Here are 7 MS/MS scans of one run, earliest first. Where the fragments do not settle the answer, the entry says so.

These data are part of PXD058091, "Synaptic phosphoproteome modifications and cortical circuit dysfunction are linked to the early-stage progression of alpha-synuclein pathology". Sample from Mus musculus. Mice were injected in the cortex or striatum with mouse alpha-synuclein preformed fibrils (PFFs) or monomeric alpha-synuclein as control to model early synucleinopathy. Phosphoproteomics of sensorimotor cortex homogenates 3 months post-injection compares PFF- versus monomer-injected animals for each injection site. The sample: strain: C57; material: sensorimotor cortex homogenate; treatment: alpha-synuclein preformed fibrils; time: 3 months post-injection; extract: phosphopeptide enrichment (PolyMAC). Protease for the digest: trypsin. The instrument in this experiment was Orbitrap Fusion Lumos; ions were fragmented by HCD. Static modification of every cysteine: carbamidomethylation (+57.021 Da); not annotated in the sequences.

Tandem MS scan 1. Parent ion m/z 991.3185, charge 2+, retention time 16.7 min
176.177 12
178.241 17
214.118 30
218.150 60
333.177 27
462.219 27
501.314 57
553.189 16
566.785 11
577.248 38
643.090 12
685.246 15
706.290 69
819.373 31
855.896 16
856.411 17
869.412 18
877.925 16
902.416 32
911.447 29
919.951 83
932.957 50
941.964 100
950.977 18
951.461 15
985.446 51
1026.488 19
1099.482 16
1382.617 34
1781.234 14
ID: ESS(ph)DS(ph)TNTT(ph)IEDEDAK [0.10]; or ES(ph)SDS(ph)TNTT(ph)IEDEDAK [0.10]; or ES(ph)S(ph)DSTNTT(ph)IEDEDAK [0.05]; or ESSDS(ph)T(ph)NTT(ph)IEDEDAK [0.05]
These differ only in where the modification sits.
Peak assignments (first sequence): 218.150 [y_2 +AK] | 333.177 [y_3 +D] | 462.219 [y_4 +E] | 577.248 [y_5 +D] | 706.290 [y_6 +E] | 819.373 [y_7 +I] | 902.416 [y_8-H3PO4]

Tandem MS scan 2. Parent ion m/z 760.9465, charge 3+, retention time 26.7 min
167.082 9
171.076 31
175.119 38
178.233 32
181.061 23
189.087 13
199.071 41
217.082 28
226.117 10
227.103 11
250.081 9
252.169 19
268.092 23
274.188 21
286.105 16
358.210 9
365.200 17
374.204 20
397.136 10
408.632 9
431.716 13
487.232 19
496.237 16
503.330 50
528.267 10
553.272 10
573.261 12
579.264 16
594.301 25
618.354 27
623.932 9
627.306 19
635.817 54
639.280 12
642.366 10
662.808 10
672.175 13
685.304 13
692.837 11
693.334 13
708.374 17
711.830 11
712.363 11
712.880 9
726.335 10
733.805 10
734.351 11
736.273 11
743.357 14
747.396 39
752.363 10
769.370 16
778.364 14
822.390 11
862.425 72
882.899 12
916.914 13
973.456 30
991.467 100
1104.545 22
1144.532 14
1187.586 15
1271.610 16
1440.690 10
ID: ESS(ph)ES(ph)TNTT(ph)IEDEDTKVR [0.40]; or ES(ph)SES(ph)TNTT(ph)IEDEDTKVR [0.20]; or ESSES(ph)T(ph)NTT(ph)IEDEDTKVR [0.10]
These differ only in where the modification sits.
Peak assignments (first sequence): 175.119 [y_1 +R] | 274.188 [y_2 +V] | 503.330 [y_4 +TK] | 252.169 [y_4 2+] | 618.354 [y_5 +D] | 747.396 [y_6 +E] | 374.204 [y_6 2+] | 862.425 [y_7 +D] | 431.716 [y_7 2+] | 991.467 [y_8 +E] | 496.237 [y_8 2+] | 1104.545 [y_9 +I] | 217.082 [b_2 +ES] | 365.200 [y_6-H2O 2+] | 973.456 [y_8-H2O] | 487.232 [y_8-H2O 2+] | 1187.586 [y_10-H3PO4] | 594.301 [y_10-H3PO4 2+] | 685.304 [y_11-NH3 2+] | 752.363 [y_13-H3PO4 2+] | 199.071 [b_2-H2O] | 286.105 [b_3-H3PO4] | 189.087 [a_2]

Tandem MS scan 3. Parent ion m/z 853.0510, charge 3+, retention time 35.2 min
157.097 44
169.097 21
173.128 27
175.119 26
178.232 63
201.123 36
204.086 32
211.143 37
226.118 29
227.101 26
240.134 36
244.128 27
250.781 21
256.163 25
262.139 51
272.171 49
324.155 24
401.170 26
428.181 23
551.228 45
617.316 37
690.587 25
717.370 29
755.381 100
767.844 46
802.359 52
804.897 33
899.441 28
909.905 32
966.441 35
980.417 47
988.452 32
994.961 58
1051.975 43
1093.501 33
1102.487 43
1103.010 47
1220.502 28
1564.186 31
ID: GVVTNGLDVS(ph)PAEEKKGEDSSDDK isolated at M+1 [0.90]
Peak assignments: 262.139 [y_2 +DK] | 551.228 [y_5 +SSD] | 980.417 [y_9] | 767.844 [y_14 2+] | 157.097 [b_2 +GV] | 256.163 [b_3 +V] | 244.128 [y_2-H2O] | 802.359 [y_15-H3PO4 2+] | 1102.487 [b_11-NH3] | 994.961 [b_19-NH3 2+]

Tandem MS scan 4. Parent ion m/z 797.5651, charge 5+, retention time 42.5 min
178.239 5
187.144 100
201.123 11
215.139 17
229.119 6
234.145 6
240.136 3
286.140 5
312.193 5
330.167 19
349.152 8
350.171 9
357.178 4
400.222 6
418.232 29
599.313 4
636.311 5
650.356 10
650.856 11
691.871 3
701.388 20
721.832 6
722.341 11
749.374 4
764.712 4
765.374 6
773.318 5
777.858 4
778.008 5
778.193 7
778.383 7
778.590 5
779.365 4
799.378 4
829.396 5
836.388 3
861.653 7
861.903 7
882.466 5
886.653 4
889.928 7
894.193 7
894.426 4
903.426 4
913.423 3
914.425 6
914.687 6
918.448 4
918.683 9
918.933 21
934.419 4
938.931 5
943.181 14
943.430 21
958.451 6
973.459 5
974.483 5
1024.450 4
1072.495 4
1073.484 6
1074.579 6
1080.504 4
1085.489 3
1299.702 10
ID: TIDLGAAAHYTGDKAS(ph)PDQNASTHT(ph)PQSSAKPSVPSSK isolated at M+1 [0.45]; or TIDLGAAAHYTGDKASPDQNAS(ph)THT(ph)PQSSAKPSVPSSK isolated at M+1 [0.10]; or TIDLGAAAHY(ph)TGDKASPDQNASTHT(ph)PQSSAKPSVPSSK isolated at M+1 [0.05]; or TIDLGAAAHYT(ph)GDKASPDQNASTHT(ph)PQSSAKPSVPSSK isolated at M+1 [0.05]
These differ only in where the modification sits.
Peak assignments (first sequence): 234.145 [y_2 +SK] | 418.232 [y_4 +PS] | 701.388 [y_7 +PSV] | 1074.579 [y_11] | 1299.702 [y_13 +PQ] | 650.356 [y_13 2+] | 903.426 [y_17 2+] | 938.931 [y_18 2+ +A] | 215.139 [b_2 +TI] | 330.167 [b_3 +D] | 400.222 [y_4-H2O] | 691.871 [y_14-H3PO4 2+] | 894.426 [y_17-H2O 2+] | 187.144 [a_2] | 201.123 [internal ID-CO] | 229.119 [internal ID] | 286.140 [internal DLG] | 357.178 [internal DLGA] | 599.313 [internal PQSSAK] | 650.856 [y_13 2+ M+1]

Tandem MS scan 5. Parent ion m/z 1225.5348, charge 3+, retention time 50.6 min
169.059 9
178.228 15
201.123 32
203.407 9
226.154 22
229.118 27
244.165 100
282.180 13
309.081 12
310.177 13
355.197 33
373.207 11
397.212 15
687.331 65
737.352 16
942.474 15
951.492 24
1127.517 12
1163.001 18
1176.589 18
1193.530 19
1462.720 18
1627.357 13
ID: EVVSYSKETQT(ph)PLATHQSEEDEEDEEMVEPK isolated at M+1 [0.15]; or EVVSYS(ph)KETQTPLATHQSEEDEEDEEMVEPK isolated at M+1 [0.15]; or EVVSYSKETQTPLATHQS(ph)EEDEEDEEMVEPK isolated at M+1 [0.10]; or EVVS(ph)YSKETQTPLATHQSEEDEEDEEMVEPK isolated at M+1 [0.10]
These differ only in where the modification sits.
Peak assignments (first sequence): 244.165 [y_2 +PK] | 373.207 [y_3 +E] | 229.118 [b_2 +EV] | 397.212 [b_7 2+] | 226.154 [y_2-H2O] | 355.197 [y_3-H2O] | 310.177 [b_3-H2O] | 201.123 [a_2] | 282.180 [internal PLA]

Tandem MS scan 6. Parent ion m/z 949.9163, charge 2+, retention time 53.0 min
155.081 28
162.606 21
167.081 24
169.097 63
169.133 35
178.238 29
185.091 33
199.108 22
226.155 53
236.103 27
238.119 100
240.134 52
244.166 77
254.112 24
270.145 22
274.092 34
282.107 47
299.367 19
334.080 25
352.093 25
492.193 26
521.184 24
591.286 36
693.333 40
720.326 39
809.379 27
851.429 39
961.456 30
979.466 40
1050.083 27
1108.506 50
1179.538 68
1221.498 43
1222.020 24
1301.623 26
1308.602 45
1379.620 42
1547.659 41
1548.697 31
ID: PSS(ph)PAAEAEGASASSTSSPK [0.85]
Peak assignments: 244.166 [y_2 +PK] | 693.333 [y_7] | 979.466 [y_11] | 1108.506 [y_12 +E] | 1179.538 [y_13 +A] | 1308.602 [y_14 +E] | 1379.620 [y_15 +A] | 185.091 [b_2 +PS] | 352.093 [b_3 +S(ph)] | 226.155 [y_2-H2O] | 961.456 [y_11-H2O] | 167.081 [b_2-H2O] | 254.112 [b_3-H3PO4] | 334.080 [b_3-H2O] | 240.134 [internal PAA]

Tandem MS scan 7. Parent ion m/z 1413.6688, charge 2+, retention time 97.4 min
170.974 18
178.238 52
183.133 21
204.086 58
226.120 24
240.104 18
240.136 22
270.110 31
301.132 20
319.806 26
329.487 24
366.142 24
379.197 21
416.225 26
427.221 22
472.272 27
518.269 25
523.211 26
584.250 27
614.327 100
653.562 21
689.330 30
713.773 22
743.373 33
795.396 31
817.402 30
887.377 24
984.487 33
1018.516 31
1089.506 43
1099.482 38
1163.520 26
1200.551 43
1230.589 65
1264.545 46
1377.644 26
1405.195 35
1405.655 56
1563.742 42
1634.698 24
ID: (fo)-SGPFGQIFRPDNFVFGQSGAGNNWAK [0.30]
Peak assignments: 518.269 [y_4] | 689.330 [y_6 +GN] | 817.402 [y_8 +GA] | 1089.506 [y_11 +GQS] | 270.110 [b_3 +(fo)-SGP] | 1018.516 [b_9] | 1230.589 [b_11 +PD] | 584.250 [b_6-H2O]